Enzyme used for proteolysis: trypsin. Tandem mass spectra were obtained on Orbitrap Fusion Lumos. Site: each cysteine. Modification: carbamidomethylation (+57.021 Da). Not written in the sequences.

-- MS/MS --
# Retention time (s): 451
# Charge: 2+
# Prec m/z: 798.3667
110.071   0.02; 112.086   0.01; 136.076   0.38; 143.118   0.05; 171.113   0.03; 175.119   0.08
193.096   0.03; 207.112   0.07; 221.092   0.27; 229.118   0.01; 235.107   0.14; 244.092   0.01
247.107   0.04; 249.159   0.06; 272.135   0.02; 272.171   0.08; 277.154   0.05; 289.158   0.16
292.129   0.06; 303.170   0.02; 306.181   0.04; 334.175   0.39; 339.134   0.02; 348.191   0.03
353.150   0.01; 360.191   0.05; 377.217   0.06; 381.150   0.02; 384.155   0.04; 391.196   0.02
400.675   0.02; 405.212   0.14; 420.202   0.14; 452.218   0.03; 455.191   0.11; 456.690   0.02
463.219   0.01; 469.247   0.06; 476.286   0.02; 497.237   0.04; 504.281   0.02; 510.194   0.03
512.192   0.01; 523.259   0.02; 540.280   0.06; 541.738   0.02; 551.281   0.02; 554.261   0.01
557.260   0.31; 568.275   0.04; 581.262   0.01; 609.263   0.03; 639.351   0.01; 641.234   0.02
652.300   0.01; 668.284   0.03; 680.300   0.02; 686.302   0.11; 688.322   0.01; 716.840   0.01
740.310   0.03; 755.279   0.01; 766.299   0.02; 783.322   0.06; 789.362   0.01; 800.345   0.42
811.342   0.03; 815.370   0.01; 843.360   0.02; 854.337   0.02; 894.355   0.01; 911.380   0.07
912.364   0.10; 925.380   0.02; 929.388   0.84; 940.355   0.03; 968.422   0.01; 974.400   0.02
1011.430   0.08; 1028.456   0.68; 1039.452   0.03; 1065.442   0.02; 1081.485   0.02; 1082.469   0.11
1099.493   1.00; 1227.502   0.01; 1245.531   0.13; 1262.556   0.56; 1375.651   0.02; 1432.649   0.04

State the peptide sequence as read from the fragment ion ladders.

Neutral mass 1594.719 Da (precursor m/z 798.3667, 2+).

Reading the y ions from the C-terminus, with water plus a proton (19.018) as the start:
y1 175.119: +156.101 = R
y2 289.158: +114.039 = N
y3 420.202: +131.044 = M
y4 557.260: +137.058 = H
y5 686.302: +129.042 = E
y6 800.345: +114.043 = N
y7 929.388: +129.043 = E
y8 1028.456: +99.068 = V
y9 1099.493: +71.037 = A
y10 1262.556: +163.063 = Y
y11 1375.651: +113.095 = L/I
MH+ - last y ion: 220.08 = a gap that may be G + Y (this step gives no order)

The b series is read from the N-terminus and starts from a proton (1.007):
b2 221.092: +220.085 = a gap that may be G + Y (this step gives no order)
b3 334.175: +113.083 = L/I
b4 497.237: +163.062 = Y
b5 568.275: +71.038 = A

Result: [gap 220.085]LYAVENEHMNR, incomplete where a mass is shown. Any L could be I.

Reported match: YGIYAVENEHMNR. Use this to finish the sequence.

- YG: calculated 220.085, observed 220.085
Whole peptide: calculated 1594.720 Da, measured 1594.719.

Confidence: almost certain, 99%
Ions assigned: 175.119 = y1, 289.158 = y2, 420.202 = y3, 557.260 = y4, 686.302 = y5, 800.345 = y6, 400.675 = y6^2, 929.388 = y7, 1028.456 = y8, 1099.493 = y9, 1262.556 = y10, 1375.651 = y11, 688.322 = y11^2, 1432.649 = y12, 716.840 = y12^2, 221.092 = b2, 334.175 = b3, 497.237 = b4, 568.275 = b5, 272.135 = y2-NH3, 783.322 = y6-NH3, 911.380 = y7-H2O, 912.364 = y7-NH3, 1011.430 = y8-NH3, 1081.485 = y9-H2O, 1082.469 = y9-NH3, 541.738 = y9-NH3^2, 1245.531 = y10-NH3, 193.096 = a2, 306.181 = a3, 469.247 = a4, 540.280 = a5, 789.362 = prec-H2O^2, 143.118 = GI-CO internal, 171.113 = GI internal, 207.112 = YA-CO internal, 229.118 = VE internal, 235.107 = YA internal, 244.092 = EN internal, 249.159 = IY-CO internal, 277.154 = IY internal, 348.191 = IYA internal, 381.150 = NEH internal, 405.212 = GIYA internal, 463.219 = YAVE internal, 510.194 = ENEH internal, 512.192 = NEHM internal, 110.071 = Imm-H, 112.086 = Imm-R-NH3, 136.076 = Imm-Y